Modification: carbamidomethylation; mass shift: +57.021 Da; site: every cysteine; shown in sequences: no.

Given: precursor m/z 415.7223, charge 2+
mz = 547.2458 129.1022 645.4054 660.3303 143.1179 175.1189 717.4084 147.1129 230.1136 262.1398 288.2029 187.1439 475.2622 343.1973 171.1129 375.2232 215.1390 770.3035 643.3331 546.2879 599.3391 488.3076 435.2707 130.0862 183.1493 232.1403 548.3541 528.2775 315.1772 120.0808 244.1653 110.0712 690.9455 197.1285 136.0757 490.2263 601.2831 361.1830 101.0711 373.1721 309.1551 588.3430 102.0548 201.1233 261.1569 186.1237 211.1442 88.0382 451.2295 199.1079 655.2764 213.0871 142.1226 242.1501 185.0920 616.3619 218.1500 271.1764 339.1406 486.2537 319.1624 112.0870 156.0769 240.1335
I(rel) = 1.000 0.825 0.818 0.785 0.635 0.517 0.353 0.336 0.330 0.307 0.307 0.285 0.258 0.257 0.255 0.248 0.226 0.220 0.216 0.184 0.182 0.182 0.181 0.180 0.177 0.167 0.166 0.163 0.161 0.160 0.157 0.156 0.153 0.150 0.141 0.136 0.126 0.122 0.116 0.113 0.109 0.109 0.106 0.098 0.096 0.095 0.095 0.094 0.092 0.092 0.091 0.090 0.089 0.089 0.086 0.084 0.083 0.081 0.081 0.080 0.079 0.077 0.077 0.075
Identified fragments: 175.12 y1 +R; 232.14 y2 +G; 361.18 y3 +E; 490.23 y4 +E; 547.25 y5 +G; 660.33 y6 +L; 171.11 b2 +GI; 143.12 a2; 102.05 imm. E; 112.09 imm. R-NH3
Ranked matches:
1. GILGEEGR, probability 0.99
Formula: C34H59N11O13
Precursor error: +0.8 ppm
Matched intensity: 28%
Backbone bonds with an ion: 6 of 7
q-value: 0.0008
Probable second peptide in the scan: KEDIDPEEIR, charge 3, m/z 415.21; its peaks: 288.20 y2; 373.17 b3; 486.25 b4; 546.29 y4; 601.28 b5

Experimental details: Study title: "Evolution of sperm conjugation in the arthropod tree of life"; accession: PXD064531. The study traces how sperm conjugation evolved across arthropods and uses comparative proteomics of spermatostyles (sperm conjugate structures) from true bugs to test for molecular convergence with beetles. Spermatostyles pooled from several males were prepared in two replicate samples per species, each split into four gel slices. Conditions of this sample: organism: Cuerna striata; material: spermatostyles (pooled from several males); extract: SDS-PAGE gel slice, in-gel tryptic digest; fraction: gel slice 2. Digestion: trypsin. The mass spectrometer was Orbitrap Fusion Lumos.